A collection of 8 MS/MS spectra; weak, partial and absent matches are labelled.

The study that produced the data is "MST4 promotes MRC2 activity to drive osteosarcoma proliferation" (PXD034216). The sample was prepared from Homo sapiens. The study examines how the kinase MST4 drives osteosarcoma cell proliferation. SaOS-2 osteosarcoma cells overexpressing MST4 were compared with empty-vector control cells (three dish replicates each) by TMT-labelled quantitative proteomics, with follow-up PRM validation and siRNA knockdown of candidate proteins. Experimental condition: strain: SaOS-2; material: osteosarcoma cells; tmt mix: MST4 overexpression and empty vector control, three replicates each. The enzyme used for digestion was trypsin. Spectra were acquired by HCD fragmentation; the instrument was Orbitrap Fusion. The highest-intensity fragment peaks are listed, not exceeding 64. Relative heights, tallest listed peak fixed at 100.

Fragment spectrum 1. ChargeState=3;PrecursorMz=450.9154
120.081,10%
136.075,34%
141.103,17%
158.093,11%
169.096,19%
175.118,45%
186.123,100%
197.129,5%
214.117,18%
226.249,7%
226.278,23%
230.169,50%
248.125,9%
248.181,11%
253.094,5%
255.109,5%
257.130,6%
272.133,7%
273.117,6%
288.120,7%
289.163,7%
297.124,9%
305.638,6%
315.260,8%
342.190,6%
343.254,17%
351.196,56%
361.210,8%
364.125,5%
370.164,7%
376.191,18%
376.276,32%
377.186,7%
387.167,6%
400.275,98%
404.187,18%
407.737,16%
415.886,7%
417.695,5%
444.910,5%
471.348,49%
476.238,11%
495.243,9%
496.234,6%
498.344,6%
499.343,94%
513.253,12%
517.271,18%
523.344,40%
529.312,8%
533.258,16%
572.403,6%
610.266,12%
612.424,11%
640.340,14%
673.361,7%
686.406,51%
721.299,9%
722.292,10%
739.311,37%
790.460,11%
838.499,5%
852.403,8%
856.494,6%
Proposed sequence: (+229.16)-LGVIED(-18.01)HSNR (high)
Monoisotopic mass: 1349.7255 Da | Error: -0.8 ppm | Explained intensity: 49% | Bond coverage: 9 of 9 | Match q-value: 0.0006 | Order not fixed by the main ion series: none
Fragment matches:
175.118,y1 +R
289.163,y2 +N
376.191,y3 +S
513.253,y4 +H
257.130,y4++
610.266,y5 +D(-18.01)
305.638,y5++
739.311,y6 +E
370.164,y6++
852.403,y7 +I
476.238,y8++ +V
343.254,b1 +(+229.16)-L
400.275,b2 +G
499.343,b3 +V
612.424,b4 +I
838.499,b6 +ED(-18.01)
158.093,y1-NH3
272.133,y2-NH3
495.243,y4-H2O
496.234,y4-NH3
248.125,y4-H2O++
297.124,y5-NH3++
721.299,y6-H2O
722.292,y6-NH3
417.695,y7-H2O++
315.260,a1
471.348,a3
444.910,precursor-H2O+++
364.125,ED(-18.01)H internal
230.169,intact tag

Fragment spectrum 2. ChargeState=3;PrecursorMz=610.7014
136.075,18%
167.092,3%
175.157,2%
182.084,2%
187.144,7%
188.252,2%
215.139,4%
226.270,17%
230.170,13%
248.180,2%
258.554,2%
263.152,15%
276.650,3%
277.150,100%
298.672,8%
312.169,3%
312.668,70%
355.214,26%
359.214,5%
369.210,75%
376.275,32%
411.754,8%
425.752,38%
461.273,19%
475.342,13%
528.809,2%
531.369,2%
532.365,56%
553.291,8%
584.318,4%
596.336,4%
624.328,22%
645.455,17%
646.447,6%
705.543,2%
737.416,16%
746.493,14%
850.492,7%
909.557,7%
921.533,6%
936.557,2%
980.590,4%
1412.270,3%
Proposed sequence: (+229.16)-EH(+57.02)ALLAYTLGVK(+229.16) (moderate)
Fragment matches:
376.275,y1 +K(+229.16)
475.342,y2 +V
532.365,y3 +G
645.455,y4 +L
746.493,y5 +T
909.557,y6 +Y
980.590,y7 +A
359.214,b1 +(+229.16)-E
553.291,b2 +H(+57.02)
277.150,b2++
624.328,b3 +A
312.668,b3++
737.416,b4 +L
369.210,b4++
850.492,b5 +L
425.752,b5++
921.533,b6 +A
461.273,b6++
584.318,b8-H2O++
596.336,a3
187.144,TL-CO internal
215.139,TL internal
136.075,imm Y
230.170,intact tag

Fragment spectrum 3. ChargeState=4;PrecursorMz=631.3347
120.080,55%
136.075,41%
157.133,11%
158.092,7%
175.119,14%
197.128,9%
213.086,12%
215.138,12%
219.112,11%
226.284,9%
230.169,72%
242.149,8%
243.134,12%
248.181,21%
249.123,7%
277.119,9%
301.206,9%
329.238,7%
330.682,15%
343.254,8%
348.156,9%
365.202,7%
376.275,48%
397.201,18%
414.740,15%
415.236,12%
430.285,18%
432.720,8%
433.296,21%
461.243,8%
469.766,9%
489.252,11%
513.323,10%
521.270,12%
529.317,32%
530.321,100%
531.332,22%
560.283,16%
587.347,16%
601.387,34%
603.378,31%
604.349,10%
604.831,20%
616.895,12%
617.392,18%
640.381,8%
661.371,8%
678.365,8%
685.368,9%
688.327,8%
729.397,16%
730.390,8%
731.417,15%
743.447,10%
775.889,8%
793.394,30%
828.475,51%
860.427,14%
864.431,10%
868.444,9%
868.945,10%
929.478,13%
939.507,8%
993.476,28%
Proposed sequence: (+229.16)-VTTM(+15.99)DAELEFAIQPNT(-18.01)TGK(+229.16) (low) or (+229.16)-VTTM(+15.99)DAELEFAIQPNTT(-18.01)GK(+229.16) (low)
Fragment matches for the first candidate:
376.275,y1 +K(+229.16)
433.296,y2 +G
731.417,y5 +NT(-18.01)T
828.475,y6 +P
414.740,y6++
329.238,b1 +(+229.16)-V
430.285,b2 +T
531.332,b3 +T
678.365,b4 +M(+15.99)
793.394,b5 +D
864.431,b6 +A
993.476,b7 +E
939.507,y7-NH3
469.766,y7-H2O++
513.323,b3-H2O
729.397,b5-CH4SO
929.478,b7-CH4SO
348.156,EFA internal
120.080,imm F
230.169,intact tag

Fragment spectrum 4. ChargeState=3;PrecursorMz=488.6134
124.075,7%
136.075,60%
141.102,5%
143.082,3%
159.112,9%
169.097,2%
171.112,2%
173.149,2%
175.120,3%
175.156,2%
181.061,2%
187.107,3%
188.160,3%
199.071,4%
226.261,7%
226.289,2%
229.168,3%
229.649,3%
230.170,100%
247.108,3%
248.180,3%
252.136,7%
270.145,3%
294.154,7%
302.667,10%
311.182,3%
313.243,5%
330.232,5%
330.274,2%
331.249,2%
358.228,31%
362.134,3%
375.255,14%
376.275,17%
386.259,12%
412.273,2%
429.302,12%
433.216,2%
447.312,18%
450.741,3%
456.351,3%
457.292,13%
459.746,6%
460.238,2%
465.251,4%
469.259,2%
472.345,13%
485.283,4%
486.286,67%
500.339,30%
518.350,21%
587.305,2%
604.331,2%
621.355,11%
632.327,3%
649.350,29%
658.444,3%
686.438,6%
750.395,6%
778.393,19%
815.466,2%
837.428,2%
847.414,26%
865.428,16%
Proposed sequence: (+229.16)-QQYES(-18.01)VAAK(+229.16) (very low)
Fragment matches:
376.275,y1 +K(+229.16)
447.312,y2 +A
518.350,y3 +A
686.438,y5 +S(-18.01)V
358.228,b1 +(+229.16)-Q
486.286,b2 +Q
649.350,b3 +Y
778.393,b4 +E
847.414,b5 +S(-18.01)
429.302,y2-H2O
500.339,y3-H2O
469.259,b2-NH3
632.327,b3-NH3
330.232,a1
621.355,a3
750.395,a4
141.102,S(-18.01)V-CO internal
143.082,AA internal
169.097,S(-18.01)V internal
171.112,VA internal
181.061,ES(-18.01)-H2O internal
199.071,ES(-18.01) internal
362.134,YES(-18.01) internal
136.075,imm Y
230.170,intact tag

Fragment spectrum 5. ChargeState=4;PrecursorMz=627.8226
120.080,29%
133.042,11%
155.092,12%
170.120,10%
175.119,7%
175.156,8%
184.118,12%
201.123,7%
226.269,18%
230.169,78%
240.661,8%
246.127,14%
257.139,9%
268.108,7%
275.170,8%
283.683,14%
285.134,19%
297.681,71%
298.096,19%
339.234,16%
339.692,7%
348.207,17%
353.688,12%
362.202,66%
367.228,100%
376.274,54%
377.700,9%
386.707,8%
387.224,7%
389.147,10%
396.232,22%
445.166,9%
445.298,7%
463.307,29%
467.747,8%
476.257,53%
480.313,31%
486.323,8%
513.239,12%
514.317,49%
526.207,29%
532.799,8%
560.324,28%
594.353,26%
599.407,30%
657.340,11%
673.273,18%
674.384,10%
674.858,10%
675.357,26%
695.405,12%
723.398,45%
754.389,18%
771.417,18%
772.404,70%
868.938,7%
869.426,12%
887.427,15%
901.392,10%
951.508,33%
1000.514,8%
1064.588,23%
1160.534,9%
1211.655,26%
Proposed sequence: (+229.16)-HLNEIDLFHC(+57.02)IDPN(-17.03)DSK(+229.16) (moderate)
Fragment matches:
376.274,y1 +K(+229.16)
463.307,y2 +S
675.357,y4 +N(-17.03)D
772.404,y5 +P
386.707,y5++
887.427,y6 +D
1000.514,y7 +I
1160.534,y8 +C(+57.02)
367.228,b1 +(+229.16)-H
184.118,b1++
480.313,b2 +L
240.661,b2++
594.353,b3 +N
297.681,b3++
723.398,b4 +E
362.202,b4++
951.508,b6 +ID
476.257,b6++
1064.588,b7 +L
532.799,b7++
1211.655,b8 +F
674.858,b9++ +H
868.938,b12++ +C(+57.02)ID
445.298,y2-H2O
560.324,y3-H2O
657.340,y4-H2O
754.389,y5-H2O
377.700,y5-H2O++
869.426,y6-H2O
353.688,b4-NH3++
467.747,b6-NH3++
339.234,a1
695.405,a4
257.139,FH-CO internal
285.134,FH internal
298.096,HC(+57.02) internal
389.147,C(+57.02)ID internal
445.166,FHC(+57.02) internal
526.207,HC(+57.02)ID internal
120.080,imm F
133.042,imm C(cam)
230.169,intact tag

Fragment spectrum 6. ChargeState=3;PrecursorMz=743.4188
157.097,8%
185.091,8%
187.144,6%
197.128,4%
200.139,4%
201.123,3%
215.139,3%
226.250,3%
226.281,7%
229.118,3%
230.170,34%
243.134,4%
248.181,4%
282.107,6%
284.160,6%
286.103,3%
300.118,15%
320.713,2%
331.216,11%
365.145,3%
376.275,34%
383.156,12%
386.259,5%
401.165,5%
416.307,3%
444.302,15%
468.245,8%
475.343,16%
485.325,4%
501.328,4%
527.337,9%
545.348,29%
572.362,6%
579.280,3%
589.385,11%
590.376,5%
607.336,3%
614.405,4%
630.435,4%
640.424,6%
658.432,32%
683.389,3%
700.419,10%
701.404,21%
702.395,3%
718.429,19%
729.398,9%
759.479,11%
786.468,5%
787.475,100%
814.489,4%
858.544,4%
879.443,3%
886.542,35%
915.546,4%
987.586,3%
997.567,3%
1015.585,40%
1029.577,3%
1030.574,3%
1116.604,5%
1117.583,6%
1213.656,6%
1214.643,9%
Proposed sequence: (+229.16)-TITLEVEPSDT(-18.01)IENVK(+229.16) (low) or (+229.16)-TITLEVEPS(-18.01)DTIENVK(+229.16) (very low) or (+229.16)-TITLEVEPSD(-18.01)TIENVK(+229.16) (very low)
Fragment matches for the first candidate:
376.275,y1 +K(+229.16)
475.343,y2 +V
589.385,y3 +N
718.429,y4 +E
1029.577,y7 +DT(-18.01)I
1116.604,y8 +S
1213.656,y9 +P
607.336,y9++
331.216,b1 +(+229.16)-T
444.302,b2 +I
545.348,b3 +T
658.432,b4 +L
787.475,b5 +E
886.542,b6 +V
1015.585,b7 +E
572.362,y3-NH3
700.419,y4-H2O
701.404,y4-NH3
814.489,y5-NH3
527.337,b3-H2O
640.424,b4-H2O
997.567,b7-H2O
416.307,a2
630.435,a4
759.479,a5
858.544,a6
987.586,a7
157.097,PS-CO internal
185.091,PS internal
187.144,IT-CO internal
197.128,T(-18.01)I internal
201.123,EV-CO internal
215.139,IT internal
229.118,EV internal
243.134,LE internal
282.107,PSD-H2O internal
286.103,SDT(-18.01) internal
300.118,PSD internal
383.156,PSDT(-18.01) internal
230.170,intact tag
1030.574,y7 isotope

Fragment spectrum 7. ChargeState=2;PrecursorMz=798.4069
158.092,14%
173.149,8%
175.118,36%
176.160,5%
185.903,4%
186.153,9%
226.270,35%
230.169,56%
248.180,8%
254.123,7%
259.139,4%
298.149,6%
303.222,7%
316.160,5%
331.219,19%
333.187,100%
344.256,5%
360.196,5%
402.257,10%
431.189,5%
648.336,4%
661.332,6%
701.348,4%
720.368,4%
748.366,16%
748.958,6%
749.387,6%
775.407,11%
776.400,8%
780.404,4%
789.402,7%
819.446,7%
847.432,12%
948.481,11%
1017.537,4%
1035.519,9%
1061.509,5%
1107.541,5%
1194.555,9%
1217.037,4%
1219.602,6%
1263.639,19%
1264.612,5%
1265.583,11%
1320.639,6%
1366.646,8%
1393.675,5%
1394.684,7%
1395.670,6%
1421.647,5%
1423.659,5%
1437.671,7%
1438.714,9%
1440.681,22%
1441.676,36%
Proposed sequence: (+229.16)-TASGS(+27.99)SVTSLDGTR (moderate) or (+229.16)-TAS(+27.99)GSSVTSLDGTR (very low) or (+229.16)-TASGSS(+27.99)VTSLDGTR (very low)
Fragment matches for the first candidate:
175.118,y1 +R
333.187,y3 +GT
648.336,y6 +SLD
749.387,y7 +T
1107.541,y11
1194.555,y12 +S
1265.583,y13 +A
331.219,b1 +(+229.16)-T
402.257,b2 +A
661.332,b5 +SGS(+27.99)
748.366,b6 +S
847.432,b7 +V
948.481,b8 +T
1035.519,b9 +S
1263.639,b11 +LD
1320.639,b12 +G
158.092,y1-NH3
259.139,y2-NH3
316.160,y3-NH3
431.189,y4-NH3
303.222,a1
720.368,a6
789.402,precursor-H2O++
230.169,intact tag

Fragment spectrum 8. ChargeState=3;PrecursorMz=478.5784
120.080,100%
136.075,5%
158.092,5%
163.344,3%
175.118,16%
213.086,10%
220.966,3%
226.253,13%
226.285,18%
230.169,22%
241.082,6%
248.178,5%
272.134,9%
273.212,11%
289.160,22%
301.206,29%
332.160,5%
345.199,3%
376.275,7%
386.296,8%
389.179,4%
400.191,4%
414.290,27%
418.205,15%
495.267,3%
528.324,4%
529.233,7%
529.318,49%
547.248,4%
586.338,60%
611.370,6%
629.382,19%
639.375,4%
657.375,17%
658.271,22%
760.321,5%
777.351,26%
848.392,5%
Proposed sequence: (+229.16)-ALDGAFT(-18.01)EENR (high)
Monoisotopic mass: 1432.7149 Da | Error: -1.1 ppm | Explained intensity: 81% | Bond coverage: 9 of 10 | Order not fixed by the main ion series: F6-T7
Fragment matches:
175.118,y1 +R
289.160,y2 +N
418.205,y3 +E
547.248,y4 +E
777.351,y6 +FT(-18.01)
389.179,y6++
848.392,y7 +A
301.206,b1 +(+229.16)-A
414.290,b2 +L
529.318,b3 +D
586.338,b4 +G
657.375,b5 +A
158.092,y1-NH3
272.134,y2-NH3
400.191,y3-H2O
529.233,y4-H2O
760.321,y6-NH3
273.212,a1
386.296,a2
629.382,a5
213.086,T(-18.01)E internal
120.080,imm F
230.169,intact tag